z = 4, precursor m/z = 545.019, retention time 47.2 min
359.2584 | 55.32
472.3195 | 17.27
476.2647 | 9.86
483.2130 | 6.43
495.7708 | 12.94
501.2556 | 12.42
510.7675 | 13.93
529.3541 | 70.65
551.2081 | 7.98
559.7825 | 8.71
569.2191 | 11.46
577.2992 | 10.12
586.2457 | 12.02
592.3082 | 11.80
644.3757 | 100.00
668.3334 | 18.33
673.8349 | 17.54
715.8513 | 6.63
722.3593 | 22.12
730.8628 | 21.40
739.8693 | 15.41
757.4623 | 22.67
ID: GINEDGINYYSGLIDGLIAR with an aluminium ion in place of three protons (+23.958 Da) (unlocalised)
Est. probability: 40%
Neutral mass: 2176.047 Da
Assignments:
472.3195 y4+
476.2647 y9++
510.7675 y10-H2O++
529.3541 y5+
569.2191 b6-NH3+
586.2457 b6+
592.3082 y11-H2O++
668.3334 y6+
673.8349 y12-H2O++
730.8628 y13-H2O++
739.8693 y13++

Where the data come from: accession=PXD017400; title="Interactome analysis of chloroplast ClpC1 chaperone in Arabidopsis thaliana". Taxonomy: Arabidopsis thaliana. Sample conditions: material: rosette leaf, StrepTactin affinity eluate. Enzyme: trypsin. The mass spectrometer was Q Exactive.